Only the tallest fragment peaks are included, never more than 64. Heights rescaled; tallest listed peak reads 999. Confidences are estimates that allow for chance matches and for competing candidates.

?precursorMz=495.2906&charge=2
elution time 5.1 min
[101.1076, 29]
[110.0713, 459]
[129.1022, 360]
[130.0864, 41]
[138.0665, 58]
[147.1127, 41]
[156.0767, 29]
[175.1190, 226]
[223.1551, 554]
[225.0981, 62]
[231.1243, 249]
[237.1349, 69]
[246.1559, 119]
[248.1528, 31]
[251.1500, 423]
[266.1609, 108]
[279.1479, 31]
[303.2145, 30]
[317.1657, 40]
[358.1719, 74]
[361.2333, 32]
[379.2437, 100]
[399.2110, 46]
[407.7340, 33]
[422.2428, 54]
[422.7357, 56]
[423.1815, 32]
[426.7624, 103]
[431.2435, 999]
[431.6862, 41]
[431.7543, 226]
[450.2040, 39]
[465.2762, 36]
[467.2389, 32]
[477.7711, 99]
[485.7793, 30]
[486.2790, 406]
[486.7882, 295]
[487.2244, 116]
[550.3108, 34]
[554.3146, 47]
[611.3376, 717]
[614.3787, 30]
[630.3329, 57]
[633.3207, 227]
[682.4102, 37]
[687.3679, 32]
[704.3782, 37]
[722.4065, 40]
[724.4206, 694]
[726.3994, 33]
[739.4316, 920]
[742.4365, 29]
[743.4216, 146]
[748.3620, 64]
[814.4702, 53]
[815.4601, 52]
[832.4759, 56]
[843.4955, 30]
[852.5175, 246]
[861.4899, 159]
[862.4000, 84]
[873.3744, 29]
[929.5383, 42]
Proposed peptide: HIGGGHKRK
How sure: 99%
Molecular formula: C42H72N18O10 | Precursor mass error: -1.2 ppm | Backbone bonds with an ion: 5 of 8 | Protein match: Large ribosomal subunit protein uL2 (rplB, B2UMT7) | Location: 53-61 | Neutral mass: 988.567 Da
Fragment assignments: 101.1076 -> imm(K), 110.0713 -> imm(H), 129.1022 -> y1-18, 130.0864 -> y1-17, 147.1127 -> y1, 223.1551 -> a2, 251.1500 -> b2, 303.2145 -> y2, 422.2428 -> b8^2, 426.7624 -> y8^2, 682.4102 -> y6, 687.3679 -> b7, 722.4065 -> y7-17, 739.4316 -> y7, 852.5175 -> y8

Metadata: Sample organism: Akkermansia muciniphila ATCC BAA-835. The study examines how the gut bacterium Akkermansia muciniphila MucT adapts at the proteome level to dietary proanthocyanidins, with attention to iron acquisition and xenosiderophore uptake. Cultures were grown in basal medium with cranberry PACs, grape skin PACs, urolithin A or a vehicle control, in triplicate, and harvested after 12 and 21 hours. Sample conditions: strain: MucT (ATCC BAA-835); material: cells; medium: basal medium; treatment: vehicle control; time: 21 h. Protease for the digest: trypsin. The spectra come from Orbitrap Exploris 480, and fragmentation was by HCD.